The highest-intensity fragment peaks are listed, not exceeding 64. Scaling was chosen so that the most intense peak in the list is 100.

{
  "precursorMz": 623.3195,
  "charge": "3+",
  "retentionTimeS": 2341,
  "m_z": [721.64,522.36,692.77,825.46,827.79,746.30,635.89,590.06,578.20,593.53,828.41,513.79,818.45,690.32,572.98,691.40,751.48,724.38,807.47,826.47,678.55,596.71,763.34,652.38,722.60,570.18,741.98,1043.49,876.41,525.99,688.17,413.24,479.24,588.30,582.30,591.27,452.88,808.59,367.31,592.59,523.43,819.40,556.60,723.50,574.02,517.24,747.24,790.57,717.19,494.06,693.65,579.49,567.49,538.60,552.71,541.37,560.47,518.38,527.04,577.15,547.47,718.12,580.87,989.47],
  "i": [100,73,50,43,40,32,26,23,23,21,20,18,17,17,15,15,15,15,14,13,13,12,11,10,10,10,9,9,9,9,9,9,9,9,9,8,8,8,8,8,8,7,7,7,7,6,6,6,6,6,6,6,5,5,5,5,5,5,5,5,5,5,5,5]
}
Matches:
  RPIPPYTPQQGDANWK: fairly confident
Mods: none; Elemental formula: C85H126N24O24; Intensity explained: 33%; Bond coverage: 5 of 15; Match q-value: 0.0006; Protein match: RNA-binding protein (TCDM_00524, V5BSB1); Taxon: Trypanosoma cruzi; Order not shown by the fragments: R1-I3, P4-Y6, P8-Q9, G11-K16
Fragment matches: 367.31 b(3); 413.24 b(7)++; 452.88 b(8)-H2O++; 522.36 y(9)++; 525.99 b(9)++; 572.98 y(10)++; 590.06 b(10)++; 690.32 y(6); 724.38 b(6); 751.48 y(13)++; 807.47 b(7)-H2O; 808.59 b(7)-H2O isotope; 818.45 y(7); 819.40 y(7) isotope; 825.46 b(7); 826.47 b(7) isotope; 1043.49 y(9)

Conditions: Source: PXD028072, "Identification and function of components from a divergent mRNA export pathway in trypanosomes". In terms of species, the sample is from Trypanosoma cruzi Dm28c. Conditions of this sample: strain: Dm28c; treatment: pull-down bait TcSub2. Digestion was done with trypsin. The peptides were measured on LTQ Orbitrap XL ETD. Fragment m/z values are accurate only to about 0.5.